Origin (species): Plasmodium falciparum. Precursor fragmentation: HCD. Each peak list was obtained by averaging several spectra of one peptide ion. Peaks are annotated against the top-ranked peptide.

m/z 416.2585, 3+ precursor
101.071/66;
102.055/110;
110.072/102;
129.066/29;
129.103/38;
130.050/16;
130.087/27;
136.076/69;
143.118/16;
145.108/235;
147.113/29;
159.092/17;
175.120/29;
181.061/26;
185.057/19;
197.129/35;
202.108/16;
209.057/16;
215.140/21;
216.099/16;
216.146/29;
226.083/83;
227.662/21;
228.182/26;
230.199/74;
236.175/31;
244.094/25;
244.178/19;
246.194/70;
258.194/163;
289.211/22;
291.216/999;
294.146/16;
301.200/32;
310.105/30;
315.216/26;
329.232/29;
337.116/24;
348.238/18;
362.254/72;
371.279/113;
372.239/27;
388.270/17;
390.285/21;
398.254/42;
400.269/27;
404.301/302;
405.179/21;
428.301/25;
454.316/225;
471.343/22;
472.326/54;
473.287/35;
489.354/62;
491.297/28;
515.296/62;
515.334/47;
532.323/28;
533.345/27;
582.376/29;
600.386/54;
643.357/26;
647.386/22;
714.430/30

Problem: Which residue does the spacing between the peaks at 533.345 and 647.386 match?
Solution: The gap amounts to 114.041; the matching residue is asparagine (N) at residue mass 114.043.

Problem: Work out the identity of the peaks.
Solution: 101.071 imm Q; 102.055 imm E; 145.108 whole tag; 197.129 internal LT-H2O; 215.140 internal LT; 216.099 internal NE-CO; 226.083 internal NE-H2O; 230.199 a1; 244.094 internal NE; 258.194 b1; 291.216 y1; 371.279 b2; 404.301 y2; 454.316 b3-H2O; 472.326 b3; 515.334 y3-H2O; 533.345 y3; 582.376 b4-H2O; 600.386 b4; 647.386 y4; 714.430 b5

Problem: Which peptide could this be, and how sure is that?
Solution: [iTRAQ4plex]-ILTQNEIK[iTRAQ4plex]
Match probability: 99%
Competing matches: -

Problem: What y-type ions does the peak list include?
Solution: y1, y2, y3 and y4.

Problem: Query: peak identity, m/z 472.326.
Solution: The peak at m/z 472.326 is assigned to b3, which represents the first 3 residues (ILT), charge 1+.

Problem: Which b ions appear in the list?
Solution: b1, b2, b3, b4 and b5.